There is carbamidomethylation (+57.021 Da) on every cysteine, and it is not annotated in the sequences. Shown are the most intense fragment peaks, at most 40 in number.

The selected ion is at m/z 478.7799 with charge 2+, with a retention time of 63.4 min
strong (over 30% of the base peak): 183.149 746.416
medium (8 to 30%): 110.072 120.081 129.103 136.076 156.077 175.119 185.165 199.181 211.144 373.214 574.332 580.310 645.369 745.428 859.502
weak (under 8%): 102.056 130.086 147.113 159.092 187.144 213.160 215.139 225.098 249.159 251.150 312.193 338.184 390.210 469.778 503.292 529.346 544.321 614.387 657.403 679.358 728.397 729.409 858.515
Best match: PITAALSQR
Est. probability: 0.99
Modified residues: none
Molecular formula: C41H73N13O13
Error: +0.2 ppm
Explained intensity: 57%
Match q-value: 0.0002
Observed mass: 955.545 Da
Peptide ends: one end was not made by the enzyme
Residues whose order the peaks leave open: S7-Q8
What each peak is:
y1: 175.119
a2: 183.149
internal-IT-CO: 187.144
b2: 211.144
internal-IT: 215.139
b3: 312.193
y3: 390.210
prec-H2O²⁺: 469.778
y4: 503.292
y5: 574.332
y6: 645.369
y7: 746.416
y8: 859.502

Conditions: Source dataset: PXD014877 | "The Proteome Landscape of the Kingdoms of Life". Sample details: organism: Gallus gallus; fraction: high-pH fraction 7. Peptides were generated by digestion with trypsin. MS/MS on Q Exactive, fragmentation by HCD.